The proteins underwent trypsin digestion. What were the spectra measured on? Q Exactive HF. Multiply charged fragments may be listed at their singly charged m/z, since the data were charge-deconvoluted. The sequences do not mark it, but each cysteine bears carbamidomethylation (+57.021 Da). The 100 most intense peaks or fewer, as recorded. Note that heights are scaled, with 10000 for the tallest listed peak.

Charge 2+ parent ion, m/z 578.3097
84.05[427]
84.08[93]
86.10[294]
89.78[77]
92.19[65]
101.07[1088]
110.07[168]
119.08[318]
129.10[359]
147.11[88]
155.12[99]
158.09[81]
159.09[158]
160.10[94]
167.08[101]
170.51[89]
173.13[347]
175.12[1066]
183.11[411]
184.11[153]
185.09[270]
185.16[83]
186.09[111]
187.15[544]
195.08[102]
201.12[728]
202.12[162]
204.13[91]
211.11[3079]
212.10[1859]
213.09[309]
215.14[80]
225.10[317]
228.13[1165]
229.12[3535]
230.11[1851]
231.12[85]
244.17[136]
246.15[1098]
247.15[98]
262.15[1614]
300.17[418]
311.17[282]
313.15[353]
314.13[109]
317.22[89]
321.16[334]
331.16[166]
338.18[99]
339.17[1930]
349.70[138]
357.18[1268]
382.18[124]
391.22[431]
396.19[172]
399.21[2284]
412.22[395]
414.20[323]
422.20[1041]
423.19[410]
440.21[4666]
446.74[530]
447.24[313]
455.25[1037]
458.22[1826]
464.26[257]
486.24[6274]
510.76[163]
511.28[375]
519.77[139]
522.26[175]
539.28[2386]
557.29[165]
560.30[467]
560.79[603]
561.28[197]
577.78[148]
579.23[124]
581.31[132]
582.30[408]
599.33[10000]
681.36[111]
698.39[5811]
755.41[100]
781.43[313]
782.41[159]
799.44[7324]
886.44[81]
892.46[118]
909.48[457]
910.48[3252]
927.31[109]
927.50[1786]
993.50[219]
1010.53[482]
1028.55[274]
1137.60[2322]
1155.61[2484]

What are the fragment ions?
175.12 is y1+ +R, 262.15 is y2+ +S, 399.21 is y3+ +H, 486.24 is y4+ +S, 599.33 is y5+ +L, 300.17 is y5++, 698.39 is y6+ +V, 349.70 is y6++, 799.44 is y7+ +T, 927.50 is y8+ +Q, 464.26 is y8++, 1028.55 is y9+ +T, 229.12 is b2+ +[+27.9949]-VT, 357.18 is b3+ +Q, 458.22 is b4+ +T, 557.29 is b5+ +V, 158.09 is y1-NH3+, 382.18 is y3-NH3+, 582.30 is y5-NH3+, 681.36 is y6-NH3+, 781.43 is y7-H2O+, 782.41 is y7-NH3+, 391.22 is y7-H2O++, 909.48 is y8-H2O+, 910.48 is y8-NH3+, 455.25 is y8-H2O++, 1010.53 is y9-H2O+, 211.11 is b2-H2O+, 339.17 is b3-H2O+, 440.21 is b4-H2O+, 539.28 is b5-H2O+, 201.12 is a2+, 1155.61 is prec+, 202.12 is int(TQ-CO), 212.10 is int(TQ-H2O), 225.10 is int(SH), 230.11 is int(TQ), 313.15 is int(TQT-H2O), 331.16 is int(TQT), 338.18 is int(LSH), 84.05 is Imm-Q-NH3, 86.10 is Imm-L/I, 101.07 is Imm-Q, 110.07 is Imm-H, 231.12 is int(TQ) iso1

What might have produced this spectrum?
[+27.9949]-VTQTVLSHSR (90%)

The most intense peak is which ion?
That peak, m/z 599.33, is y5+: the last 5 residues (LSHSR), charge 1+.

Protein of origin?
Biotin carboxylase (SMACR_09567, A0A8S8ZG96), residues 959 to 968.

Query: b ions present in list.
b2, b3, b4 and b5.